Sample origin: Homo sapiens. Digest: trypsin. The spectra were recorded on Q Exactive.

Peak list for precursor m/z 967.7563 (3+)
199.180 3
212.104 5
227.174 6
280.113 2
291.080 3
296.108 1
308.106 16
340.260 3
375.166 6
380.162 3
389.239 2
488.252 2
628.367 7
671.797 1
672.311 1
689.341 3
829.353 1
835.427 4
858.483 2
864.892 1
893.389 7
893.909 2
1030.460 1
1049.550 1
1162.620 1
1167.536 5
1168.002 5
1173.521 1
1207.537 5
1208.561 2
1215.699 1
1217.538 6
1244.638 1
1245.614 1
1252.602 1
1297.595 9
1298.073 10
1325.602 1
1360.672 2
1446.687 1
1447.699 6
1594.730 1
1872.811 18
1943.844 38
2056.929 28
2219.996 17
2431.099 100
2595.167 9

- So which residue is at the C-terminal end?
  Arginine, i.e. R.

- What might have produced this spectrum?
  FC(+57.02)YPNYLASGAWQ(+0.98)SSC(+57.02)YRPIC(+57.02)GSR
Estimated confidence: strong

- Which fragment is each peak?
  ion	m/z
int PN	212.104
a2	280.113
b2	308.106
int YPN	375.166
int PNYL	488.252
y11^2+	671.797
y6-NH3	672.311
y6	689.341
y13^2+	829.353
y14^2+	864.892
y15^2+	893.389
y20^2+	1167.536
b10	1173.521
y21-NH3^2+	1207.537
y22^2+	1297.595
y16	1872.811
y17	1943.844
y18	2056.929
y19	2219.996
y21	2431.099

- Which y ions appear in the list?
  y6, y11, y13, y14, y15, y16, y17, y18, y19, y20, y21 and y22.

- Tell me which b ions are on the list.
  b2 and b10.

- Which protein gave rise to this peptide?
  Keratin-associated protein 13-4 (KRTAP13-4, Q3LI77), residues 131 to 154.